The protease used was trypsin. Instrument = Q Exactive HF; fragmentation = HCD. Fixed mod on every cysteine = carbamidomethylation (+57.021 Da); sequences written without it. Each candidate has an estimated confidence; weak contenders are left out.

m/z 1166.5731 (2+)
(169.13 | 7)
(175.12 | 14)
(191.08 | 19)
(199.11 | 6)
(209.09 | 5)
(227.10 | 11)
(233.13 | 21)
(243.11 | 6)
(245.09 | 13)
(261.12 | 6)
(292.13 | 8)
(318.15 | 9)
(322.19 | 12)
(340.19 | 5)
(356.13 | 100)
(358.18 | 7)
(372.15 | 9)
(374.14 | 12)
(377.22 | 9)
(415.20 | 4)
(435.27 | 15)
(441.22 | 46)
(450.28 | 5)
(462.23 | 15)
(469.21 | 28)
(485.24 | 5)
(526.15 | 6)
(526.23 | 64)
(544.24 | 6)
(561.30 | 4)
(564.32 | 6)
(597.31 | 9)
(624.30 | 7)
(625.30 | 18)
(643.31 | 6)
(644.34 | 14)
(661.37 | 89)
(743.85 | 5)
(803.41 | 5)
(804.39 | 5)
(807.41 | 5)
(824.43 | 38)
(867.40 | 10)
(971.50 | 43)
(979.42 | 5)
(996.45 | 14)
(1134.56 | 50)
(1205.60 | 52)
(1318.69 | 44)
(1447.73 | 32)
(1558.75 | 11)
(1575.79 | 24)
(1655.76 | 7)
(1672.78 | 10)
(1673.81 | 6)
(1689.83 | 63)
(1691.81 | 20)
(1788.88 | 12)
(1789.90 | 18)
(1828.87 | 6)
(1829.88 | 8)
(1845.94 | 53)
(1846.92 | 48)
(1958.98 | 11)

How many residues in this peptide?
Peptide length = 19 residues.

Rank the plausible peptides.
EPM[+15.9949]IGVNQELAYFYPELFR
Confidence: very high

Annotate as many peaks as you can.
[(175.12, "y1"), (199.11, "a2"), (209.09, "b2-18"), (227.10, "b2"), (233.13, "int. M[+15.9949]I-28"), (243.11, "int. NQ"), (245.09, "int. PM[+15.9949]"), (261.12, "int. M[+15.9949]I"), (318.15, "int. M[+15.9949]IG"), (322.19, "y2"), (340.19, "int. PEL"), (356.13, "b3-18"), (358.18, "int. PM[+15.9949]I"), (372.15, "int. NQE"), (374.14, "b3"), (435.27, "y3"), (469.21, "b4-18"), (485.24, "int. NQEL"), (526.23, "b5-18"), (544.24, "b5"), (564.32, "y4"), (625.30, "b6-18"), (643.31, "b6"), (644.34, "y5-17"), (661.37, "y5"), (824.43, "y6"), (867.40, "b8-18"), (971.50, "y7"), (996.45, "b9-18"), (1134.56, "y8"), (1205.60, "y9"), (1318.69, "y10"), (1447.73, "y11"), (1558.75, "y12-17"), (1575.79, "y12"), (1689.83, "y13"), (1958.98, "y16")]

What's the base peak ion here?
m/z 356.13: b3-18, the first 3 residues (EPM), charge 1+ after loss of water.